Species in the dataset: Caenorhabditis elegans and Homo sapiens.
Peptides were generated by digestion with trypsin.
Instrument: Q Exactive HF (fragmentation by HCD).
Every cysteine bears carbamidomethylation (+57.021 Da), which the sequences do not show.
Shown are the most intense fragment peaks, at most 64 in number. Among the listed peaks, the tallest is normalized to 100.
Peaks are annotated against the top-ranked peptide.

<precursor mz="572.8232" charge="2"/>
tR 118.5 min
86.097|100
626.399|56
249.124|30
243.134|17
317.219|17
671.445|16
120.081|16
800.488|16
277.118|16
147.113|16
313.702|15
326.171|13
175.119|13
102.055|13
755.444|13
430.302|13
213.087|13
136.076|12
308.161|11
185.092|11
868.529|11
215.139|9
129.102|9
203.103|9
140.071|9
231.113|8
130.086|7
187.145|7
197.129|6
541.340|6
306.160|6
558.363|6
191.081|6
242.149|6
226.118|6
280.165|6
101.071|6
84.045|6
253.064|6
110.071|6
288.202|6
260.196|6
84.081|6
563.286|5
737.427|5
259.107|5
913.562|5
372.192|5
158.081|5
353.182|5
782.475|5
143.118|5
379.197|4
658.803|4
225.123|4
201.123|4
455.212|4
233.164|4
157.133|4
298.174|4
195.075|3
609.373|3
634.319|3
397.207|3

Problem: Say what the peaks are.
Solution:
| m/z | ion |
|---|---|
| 175.119 | y1 |
| 288.202 | y2 |
| 626.399 | y5 |
| 313.702 | y5(2+) |
| 755.444 | y6 |
| 868.529 | y7 |
| 277.118 | b2 |
| 609.373 | y5-NH3 |
| 737.427 | y6-H2O |
| 259.107 | b2-H2O |
| 372.192 | b3-H2O |
| 102.055 | a1 |
| 249.124 | a2 |
| 215.139 | int. LE-CO |
| 225.123 | int. LE-H2O |
| 226.118 | int. PQ |
| 242.149 | int. QI |
| 243.134 | int. LE |
| 84.045 | E-H2O immonium |
| 86.097 | L/I immonium |
| 101.071 | Q immonium |
| 120.081 | F immonium |

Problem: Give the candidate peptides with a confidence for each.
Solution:
#1 EFLEPQILR (99%)

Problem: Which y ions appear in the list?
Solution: y1, y2, y5, y6 and y7.

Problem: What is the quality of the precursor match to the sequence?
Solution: The computed m/z is 572.8217; the error is therefore +2.7 ppm.

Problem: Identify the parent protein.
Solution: Small ribosomal subunit protein uS9 (rps-16, Q22054, Caenorhabditis elegans), residues 38 to 46.